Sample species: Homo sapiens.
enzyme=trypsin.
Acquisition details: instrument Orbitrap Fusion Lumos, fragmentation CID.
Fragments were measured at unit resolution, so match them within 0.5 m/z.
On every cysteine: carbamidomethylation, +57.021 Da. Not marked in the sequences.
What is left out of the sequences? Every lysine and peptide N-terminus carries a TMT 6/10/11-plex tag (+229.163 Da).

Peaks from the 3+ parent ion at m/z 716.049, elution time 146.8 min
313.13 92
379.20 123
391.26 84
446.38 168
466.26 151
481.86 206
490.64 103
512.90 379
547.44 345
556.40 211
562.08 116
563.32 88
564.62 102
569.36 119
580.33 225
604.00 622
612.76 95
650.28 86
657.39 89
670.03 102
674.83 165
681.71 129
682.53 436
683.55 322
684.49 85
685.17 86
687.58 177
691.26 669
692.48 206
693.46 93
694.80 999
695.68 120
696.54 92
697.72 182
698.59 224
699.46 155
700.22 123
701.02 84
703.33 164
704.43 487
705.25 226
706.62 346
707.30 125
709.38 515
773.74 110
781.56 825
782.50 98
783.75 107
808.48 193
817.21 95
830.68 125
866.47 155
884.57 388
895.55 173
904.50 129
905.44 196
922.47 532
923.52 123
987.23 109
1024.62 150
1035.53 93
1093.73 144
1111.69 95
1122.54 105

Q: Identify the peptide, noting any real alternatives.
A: EPLLVNESLNVENSGFR [99%]

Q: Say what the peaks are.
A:
- y3, 379.20
- y4, 466.26
- y5, 580.33
- y6, 709.38
- y7, 808.48
- y8, 922.47
- y9, 1035.53
- y10, 1122.54
- y10++, 562.08
- b3, 569.36
- b4, 682.53
- b5, 781.56
- b6, 895.55
- b7, 1024.62
- b7++, 512.90
- b8, 1111.69
- b8++, 556.40
- b10++, 670.03
- b14++, 884.57
- y8-NH3, 905.44
- b8-H2O++, 547.44
- b9-H2O++, 604.00
- b5 isotope, 782.50
- y8 isotope, 923.52

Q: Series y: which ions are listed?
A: y3, y4, y5, y6, y7, y8, y9 and y10.

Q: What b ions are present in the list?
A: b3, b4, b5, b6, b7, b8, b10 and b14.

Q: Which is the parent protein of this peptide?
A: Biorientation of chromosomes in cell division protein 1-like 1 (BOD1L1, Q8NFC6), residues 2707 to 2723.

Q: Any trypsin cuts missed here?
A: Count: 0.